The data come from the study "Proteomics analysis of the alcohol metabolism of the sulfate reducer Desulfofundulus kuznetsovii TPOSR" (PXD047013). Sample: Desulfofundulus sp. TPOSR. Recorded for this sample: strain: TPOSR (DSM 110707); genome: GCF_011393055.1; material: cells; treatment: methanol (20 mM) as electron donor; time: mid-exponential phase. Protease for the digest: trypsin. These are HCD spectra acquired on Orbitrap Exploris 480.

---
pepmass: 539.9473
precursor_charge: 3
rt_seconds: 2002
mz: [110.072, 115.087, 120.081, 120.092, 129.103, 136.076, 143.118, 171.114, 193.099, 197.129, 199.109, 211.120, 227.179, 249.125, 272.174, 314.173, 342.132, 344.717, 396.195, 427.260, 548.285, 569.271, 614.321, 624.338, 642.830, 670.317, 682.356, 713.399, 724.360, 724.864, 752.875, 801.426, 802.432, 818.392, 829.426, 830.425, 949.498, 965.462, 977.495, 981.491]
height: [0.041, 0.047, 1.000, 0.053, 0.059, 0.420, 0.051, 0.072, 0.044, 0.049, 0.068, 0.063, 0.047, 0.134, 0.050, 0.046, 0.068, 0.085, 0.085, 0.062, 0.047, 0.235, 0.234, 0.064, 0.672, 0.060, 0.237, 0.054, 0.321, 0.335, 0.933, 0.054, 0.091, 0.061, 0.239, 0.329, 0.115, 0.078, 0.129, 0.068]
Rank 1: LGYGGGFYDRFLPR (high)
Modifications: none
Elemental formula: C77H108N20O19
Error: +6.2 ppm
Matched intensity: 62%
Cleavages seen: 6 of 13
Protein match: 5-formyltetrahydrofolate cyclo-ligase (SAMN02745219_03256, A0A1M6LVY5)
Protein positions: 135-148
Measured neutral mass: 1616.820 Da
Peak annotations: imm. F at 120.081 | imm. Y at 136.076 | a2 at 143.118 | b2 at 171.114 | y2 at 272.174 | y5^2 at 344.717 | y10^2 at 614.321 | y11^2 at 642.830 | y12^2 at 724.360 | y12^2 iso1 at 724.864 | y13^2 at 752.875 | y7-17 at 949.498